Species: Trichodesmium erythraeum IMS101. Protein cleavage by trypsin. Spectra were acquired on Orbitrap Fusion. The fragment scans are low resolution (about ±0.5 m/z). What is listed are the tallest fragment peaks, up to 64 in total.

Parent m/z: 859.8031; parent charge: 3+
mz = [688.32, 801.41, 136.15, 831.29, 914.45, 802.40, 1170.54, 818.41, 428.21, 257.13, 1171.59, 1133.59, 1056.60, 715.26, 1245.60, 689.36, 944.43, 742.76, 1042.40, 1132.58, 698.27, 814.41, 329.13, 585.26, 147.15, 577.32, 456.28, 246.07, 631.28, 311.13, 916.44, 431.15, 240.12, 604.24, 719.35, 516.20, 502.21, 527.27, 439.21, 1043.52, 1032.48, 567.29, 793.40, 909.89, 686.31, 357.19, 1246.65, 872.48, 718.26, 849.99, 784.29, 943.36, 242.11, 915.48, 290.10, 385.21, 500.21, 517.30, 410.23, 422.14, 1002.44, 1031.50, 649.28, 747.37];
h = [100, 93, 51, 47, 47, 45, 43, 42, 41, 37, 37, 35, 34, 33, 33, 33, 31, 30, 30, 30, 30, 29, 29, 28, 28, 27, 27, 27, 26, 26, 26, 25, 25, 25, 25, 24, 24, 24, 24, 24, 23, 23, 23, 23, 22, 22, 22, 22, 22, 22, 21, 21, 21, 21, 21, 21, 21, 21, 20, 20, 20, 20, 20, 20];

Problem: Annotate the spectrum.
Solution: 147.15 y1, 246.07 y2, 686.31 y6, 814.41 y7, 943.36 y8, 1056.60 y9, 916.44 y16²⁺, 428.21 b4, 527.27 b5, 747.37 b7, 818.41 b8, 1245.60 b12, 410.23 b4-H2O, 567.29 b6-NH3, 801.41 b8-NH3, 914.45 b9-NH3, 719.35 a7, 136.15 immonium Y, 802.40 b8-NH3 iso1, 915.48 b9-NH3 iso1, 1246.65 b12 iso1

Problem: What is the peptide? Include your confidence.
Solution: {"VSIQVGYALDQAYLLEQQQAIVK": "firm, 99%"}

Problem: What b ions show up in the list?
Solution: b4, b5, b7, b8 and b12.

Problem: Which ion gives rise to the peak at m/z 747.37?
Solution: m/z 747.37, ion b7, the first 7 residues (VSIQVGY), charge 1+.